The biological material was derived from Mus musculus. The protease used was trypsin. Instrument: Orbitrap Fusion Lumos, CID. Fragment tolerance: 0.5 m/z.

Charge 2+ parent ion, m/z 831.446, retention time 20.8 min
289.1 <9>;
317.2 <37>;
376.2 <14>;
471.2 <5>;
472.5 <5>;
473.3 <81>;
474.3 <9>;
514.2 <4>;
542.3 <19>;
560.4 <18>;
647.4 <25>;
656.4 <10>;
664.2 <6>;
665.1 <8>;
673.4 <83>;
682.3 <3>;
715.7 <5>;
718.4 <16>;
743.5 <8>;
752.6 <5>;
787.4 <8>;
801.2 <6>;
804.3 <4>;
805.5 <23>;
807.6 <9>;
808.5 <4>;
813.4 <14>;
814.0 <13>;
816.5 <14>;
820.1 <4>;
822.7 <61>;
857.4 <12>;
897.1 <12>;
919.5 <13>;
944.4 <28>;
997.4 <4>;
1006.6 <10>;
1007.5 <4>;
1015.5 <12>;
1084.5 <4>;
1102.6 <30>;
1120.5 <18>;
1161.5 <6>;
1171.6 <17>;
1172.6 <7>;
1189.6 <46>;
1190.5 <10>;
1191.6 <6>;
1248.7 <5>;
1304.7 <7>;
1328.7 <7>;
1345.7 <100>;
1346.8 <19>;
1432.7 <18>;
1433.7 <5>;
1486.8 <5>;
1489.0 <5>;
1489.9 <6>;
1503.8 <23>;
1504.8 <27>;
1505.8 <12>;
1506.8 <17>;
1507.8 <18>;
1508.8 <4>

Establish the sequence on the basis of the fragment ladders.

Since the precursor at m/z 831.446 has charge 2+, its neutral mass is 1660.877 Da.

The y series goes from the C-terminus, and its starting value is water plus a proton (19.018):
y1 376.2: +357.2 = K(+229.16)
y2 473.3: +97.1 = P
y3 560.4: +87.1 = S
y4 647.4: +87.0 = S
y5 718.4: +71.0 = A
y6 805.5: +87.1 = S
y7 919.5: +114.0 = N
y8 1006.6: +87.1 = S
y9 1120.5: +113.9 = N
y ion 1248.7: +128.2 = possibly Q, or A + G
y ion 1345.7: +97.0 = P
MH+ minus the last y ion: 316.2 = S with the terminal +229.16

b ladder, starting at 1.007 for a proton, read from the N-terminus:
b1 317.2: +316.2 = S with the terminal +229.16
b3 471.2: +154.0 = possibly G + P
b4 542.3: +71.1 = A
b5 656.4: +114.1 = N
b6 743.5: +87.1 = S
b7 857.4: +113.9 = N
b8 944.4: +87.0 = S
b9 1015.5: +71.1 = A
b10 1102.6: +87.1 = S
b11 1189.6: +87.0 = S
Delta mass, final b ion to full peptide (MH+ minus water): 454.3 = possibly K(+229.16) + P

Across the two ladders, b 471.2 to the complement of y 1248.7: 57.0 = G

Sequence matched: [TMT6plex]-SPGANSNSASSPK[TMT6plex] (theoretical mass 1660.879 Da).

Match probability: 0.99
Fragment annotation: [(289.1, "a1+"), (317.2, "b1+"), (376.2, "y1+"), (471.2, "b3+"), (473.3, "y2+"), (474.3, "y2+ M+1"), (514.2, "a4+"), (542.3, "b4+"), (560.4, "y3+"), (647.4, "y4+"), (656.4, "b5+"), (673.4, "y12++"), (718.4, "y5+"), (743.5, "b6+"), (787.4, "y6-H2O+"), (805.5, "y6+"), (822.7, "prec-H2O++"), (857.4, "b7+"), (919.5, "y7+"), (944.4, "b8+"), (997.4, "b9-H2O+"), (1006.6, "y8+"), (1007.5, "y8+ M+1"), (1015.5, "b9+"), (1084.5, "b10-H2O+"), (1102.6, "b10+"), (1120.5, "y9+"), (1171.6, "b11-H2O+"), (1189.6, "b11+"), (1190.5, "b11+ M+1"), (1248.7, "y11+"), (1328.7, "y12-NH3+"), (1345.7, "y12+"), (1346.8, "y12+ M+1")]